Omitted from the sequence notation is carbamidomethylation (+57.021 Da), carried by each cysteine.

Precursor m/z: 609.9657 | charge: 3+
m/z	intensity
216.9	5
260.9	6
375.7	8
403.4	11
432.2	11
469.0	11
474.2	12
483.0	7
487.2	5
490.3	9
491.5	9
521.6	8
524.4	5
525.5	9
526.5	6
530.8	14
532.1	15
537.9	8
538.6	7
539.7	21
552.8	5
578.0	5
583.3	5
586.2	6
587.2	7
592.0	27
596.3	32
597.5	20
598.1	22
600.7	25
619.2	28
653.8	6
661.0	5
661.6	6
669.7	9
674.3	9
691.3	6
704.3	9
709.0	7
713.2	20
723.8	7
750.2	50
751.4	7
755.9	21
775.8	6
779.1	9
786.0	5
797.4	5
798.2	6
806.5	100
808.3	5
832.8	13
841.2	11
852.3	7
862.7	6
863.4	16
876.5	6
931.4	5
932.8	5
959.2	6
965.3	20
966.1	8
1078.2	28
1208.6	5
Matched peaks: 216.9 is b2+; 375.7 is y7++; 432.2 is y8++; 474.2 is b8-H2O++; 483.0 is b8++; 490.3 is y5+; 530.8 is b9-H2O++; 539.7 is b9++; 552.8 is y10++; 592.0 is b5-H2O+; 596.3 is b10-H2O++; 619.2 is y6+; 669.7 is b11++; 691.3 is y12++; 704.3 is b12-H2O++; 713.2 is b12++; 750.2 is y7+; 751.4 is y7+ M+1; 755.9 is y13++; 797.4 is y14-H2O++; 806.5 is y14++; 832.8 is b15-NH3++ or b15-H2O++; 841.2 is b15++; 852.3 is b7+; 863.4 is y8+; 965.3 is b8+
Top hit: SETEYNKLLMESGAQK (confidence 0.99)
Modifications: none
Chemical formula: C77H126N20O29S
Calculated mass: 1826.8720 Da
Precursor error: +1.8 ppm
Explained intensity: 59%
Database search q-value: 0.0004
Precursor neutral mass: 1826.875 Da

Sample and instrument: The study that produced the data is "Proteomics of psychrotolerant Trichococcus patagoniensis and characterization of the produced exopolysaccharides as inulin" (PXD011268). The sample originates from Trichococcus patagoniensis. Recorded for this sample: strain: DSM 18806T; material: cells; treatment: growth at 30 °C; extract: French press lysate, in-gel tryptic digest; fraction: gel slice b. Digestion was done with trypsin. Instrument used: LTQ Orbitrap. Fragmentation used: CID. MS2 resolution: low (0.5 m/z tolerance).